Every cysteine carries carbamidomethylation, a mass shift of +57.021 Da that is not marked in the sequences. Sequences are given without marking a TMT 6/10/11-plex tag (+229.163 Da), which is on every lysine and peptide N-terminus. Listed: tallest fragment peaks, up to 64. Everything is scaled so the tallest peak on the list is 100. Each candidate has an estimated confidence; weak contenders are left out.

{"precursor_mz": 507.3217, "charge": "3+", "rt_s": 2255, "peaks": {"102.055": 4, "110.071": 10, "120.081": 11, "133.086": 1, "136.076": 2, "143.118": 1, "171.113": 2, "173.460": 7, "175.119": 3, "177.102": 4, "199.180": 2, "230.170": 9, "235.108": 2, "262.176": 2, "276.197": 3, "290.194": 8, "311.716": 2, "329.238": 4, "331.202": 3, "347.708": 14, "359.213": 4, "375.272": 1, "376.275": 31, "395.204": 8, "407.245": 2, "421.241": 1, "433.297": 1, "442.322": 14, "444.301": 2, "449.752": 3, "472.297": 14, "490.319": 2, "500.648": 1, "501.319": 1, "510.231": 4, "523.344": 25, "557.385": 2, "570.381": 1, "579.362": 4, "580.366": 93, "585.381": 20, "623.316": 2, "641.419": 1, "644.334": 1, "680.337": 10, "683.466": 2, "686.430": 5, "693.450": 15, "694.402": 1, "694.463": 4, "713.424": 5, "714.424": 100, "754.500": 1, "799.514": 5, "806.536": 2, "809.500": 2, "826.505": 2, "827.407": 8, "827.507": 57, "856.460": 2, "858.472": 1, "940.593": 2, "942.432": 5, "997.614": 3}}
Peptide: ELLELLGFK, 99%
Formula: C67[13C]8H124N12[15N]2O18
Calculated mass: 1518.9427 Da
Mass error: +0.4 ppm
Intensity explained: 73%
Backbone bonds with an ion: 8 of 8
Species: Homo sapiens
Precursor neutral mass: 1518.943 Da
Identified fragments: {"376.275": "y1", "523.344": "y2", "262.176": "y2^2+", "580.366": "y3", "693.450": "y4", "806.536": "y5", "359.213": "b1", "472.297": "b2", "585.381": "b3", "714.424": "b4", "827.507": "b5", "940.593": "b6", "997.614": "b7", "809.500": "b5-H2O", "444.301": "a2", "557.385": "a3", "686.430": "a4", "799.514": "a5", "501.319": "p-H2O^3+", "143.118": "internal-LG-CO", "171.113": "internal-LG", "102.055": "imm. E", "120.081": "imm. F", "230.170": "cleaved tag"}
Further peaks fit a co-eluting peptide: VLHDFGLDGYR, 3+, precursor 507.61. Ions: y1 175.119, y3 395.204, b2 442.322, y4 510.231, y5 623.316, y6 680.337, y7 827.407, y8 942.432

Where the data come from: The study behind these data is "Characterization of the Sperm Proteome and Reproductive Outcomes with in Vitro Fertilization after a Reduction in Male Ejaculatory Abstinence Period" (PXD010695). The sample under study is from Homo sapiens. Sample details: material: sperm from semen; clinical group: normal. Proteins were proteolysed with trypsin. Mass spectrometer: Orbitrap Fusion. Fragmentation method: HCD.